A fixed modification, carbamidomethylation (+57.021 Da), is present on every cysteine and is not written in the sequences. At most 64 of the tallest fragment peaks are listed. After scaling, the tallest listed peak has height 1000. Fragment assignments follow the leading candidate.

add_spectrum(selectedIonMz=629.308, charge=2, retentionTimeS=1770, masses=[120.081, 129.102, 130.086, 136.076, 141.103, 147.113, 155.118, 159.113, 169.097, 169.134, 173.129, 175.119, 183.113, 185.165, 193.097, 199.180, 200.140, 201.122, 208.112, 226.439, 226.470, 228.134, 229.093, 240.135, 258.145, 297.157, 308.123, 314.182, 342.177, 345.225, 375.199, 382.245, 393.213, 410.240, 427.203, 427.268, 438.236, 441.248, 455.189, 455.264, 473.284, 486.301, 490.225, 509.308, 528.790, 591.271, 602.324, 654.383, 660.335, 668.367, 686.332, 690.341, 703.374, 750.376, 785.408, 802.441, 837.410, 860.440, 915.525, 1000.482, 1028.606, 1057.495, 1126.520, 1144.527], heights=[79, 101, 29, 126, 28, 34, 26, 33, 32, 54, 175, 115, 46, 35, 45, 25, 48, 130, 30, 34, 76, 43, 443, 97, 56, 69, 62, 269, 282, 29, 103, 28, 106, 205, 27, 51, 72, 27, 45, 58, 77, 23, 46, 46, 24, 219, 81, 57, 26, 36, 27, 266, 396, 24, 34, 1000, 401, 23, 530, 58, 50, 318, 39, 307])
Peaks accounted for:
- y_1, 175.119
- y_3, 375.199
- y_4, 490.225
- y_5, 591.271
- y_6, 690.341
- y_7, 837.410
- y_8, 1000.482
- y_9, 1057.495
- y_10, 1144.527
- b_2, 201.122
- b_3, 258.145
- y_10-H2O, 1126.520
- b_2-H2O, 183.113
- b_3-H2O, 240.135
- b_7-H2O, 750.376
- a_2, 173.129
- internal SGY, 308.123
- internal SGYF, 455.189
- F immonium, 120.081
- Y immonium, 136.076
ID: ISGYFVTDAER
Confidence: very high
Lower-ranked matches: -
Modifications: none; Molecular formula: C56H84N14O19; Calculated monoisotopic mass: 1256.6037 Da; Precursor neutral mass: 1256.601 Da; Termini: one end was not made by the enzyme

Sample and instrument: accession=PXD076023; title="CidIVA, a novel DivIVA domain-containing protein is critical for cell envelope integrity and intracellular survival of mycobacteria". Experimental condition: organism: Mycobacterium smegmatis; material: cell lysate immunoprecipitate; treatment: anti-FLAG pull-down; time: 12 h growth. The protease used was trypsin. Acquisition: HCD on orbitrap.